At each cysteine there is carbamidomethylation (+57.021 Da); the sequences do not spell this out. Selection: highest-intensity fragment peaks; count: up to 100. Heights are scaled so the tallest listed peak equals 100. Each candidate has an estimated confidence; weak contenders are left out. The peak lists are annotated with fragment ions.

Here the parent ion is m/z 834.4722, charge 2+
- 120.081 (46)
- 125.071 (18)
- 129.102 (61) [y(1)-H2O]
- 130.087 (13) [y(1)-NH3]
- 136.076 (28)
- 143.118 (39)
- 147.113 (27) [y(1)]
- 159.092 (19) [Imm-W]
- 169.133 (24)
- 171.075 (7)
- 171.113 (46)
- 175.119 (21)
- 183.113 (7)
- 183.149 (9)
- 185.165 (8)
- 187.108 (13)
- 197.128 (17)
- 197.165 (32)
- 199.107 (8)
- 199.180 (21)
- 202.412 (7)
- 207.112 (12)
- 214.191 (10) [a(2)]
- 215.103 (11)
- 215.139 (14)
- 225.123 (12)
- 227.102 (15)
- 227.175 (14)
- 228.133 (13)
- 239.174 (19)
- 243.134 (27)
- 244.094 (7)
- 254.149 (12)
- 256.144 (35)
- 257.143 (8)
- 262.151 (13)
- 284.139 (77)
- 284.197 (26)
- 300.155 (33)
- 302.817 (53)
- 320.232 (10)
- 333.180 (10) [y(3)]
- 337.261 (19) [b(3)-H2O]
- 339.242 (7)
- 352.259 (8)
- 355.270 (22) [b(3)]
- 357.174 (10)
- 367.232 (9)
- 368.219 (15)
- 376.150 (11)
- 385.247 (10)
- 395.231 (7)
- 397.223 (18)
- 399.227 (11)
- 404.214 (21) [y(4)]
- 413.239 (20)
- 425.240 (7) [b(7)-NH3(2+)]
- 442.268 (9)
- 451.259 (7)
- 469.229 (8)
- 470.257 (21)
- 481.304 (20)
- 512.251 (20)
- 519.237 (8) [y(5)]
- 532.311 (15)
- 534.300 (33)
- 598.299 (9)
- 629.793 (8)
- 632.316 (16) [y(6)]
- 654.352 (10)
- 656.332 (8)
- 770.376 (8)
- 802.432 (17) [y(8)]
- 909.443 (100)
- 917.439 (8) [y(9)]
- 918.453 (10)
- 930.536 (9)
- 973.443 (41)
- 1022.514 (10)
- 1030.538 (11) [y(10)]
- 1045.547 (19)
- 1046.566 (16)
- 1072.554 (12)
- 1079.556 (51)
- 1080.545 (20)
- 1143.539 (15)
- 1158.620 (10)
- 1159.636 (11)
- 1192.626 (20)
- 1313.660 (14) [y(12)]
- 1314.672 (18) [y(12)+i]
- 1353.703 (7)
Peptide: KLLPWIDGLLDAGEK
Certainty: high
Not ruled out: n/a
Elemental formula: C78H126N18O22 | Cleavages seen: 9 of 14 | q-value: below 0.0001 | Protein: Fructose-bisphosphate aldolase (fbaA, B4EUH9) | Location: 115-129 | Organism: Proteus mirabilis | Stretches of unproven order: K1-L3, P4-W5, G8-L9, G13-E14
Probable second peptide in the scan: IGLELGLPYDM(+15.99)LYR (2+), giving b(2) 171.113, y(1) 175.119, b(3) 284.197, b(4) 413.239, y(4) 598.299, y(7) 973.443

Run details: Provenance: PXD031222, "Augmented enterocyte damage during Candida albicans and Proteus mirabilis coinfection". Species listed for the study: Candida albicans and Proteus mirabilis HI4320. Sample conditions: strain: HI4320; medium: KBM cell culture medium; treatment: none (unconditioned medium); time: 5 h. Proteins were subjected to digestion with trypsin. Source instrument: Q Exactive HF.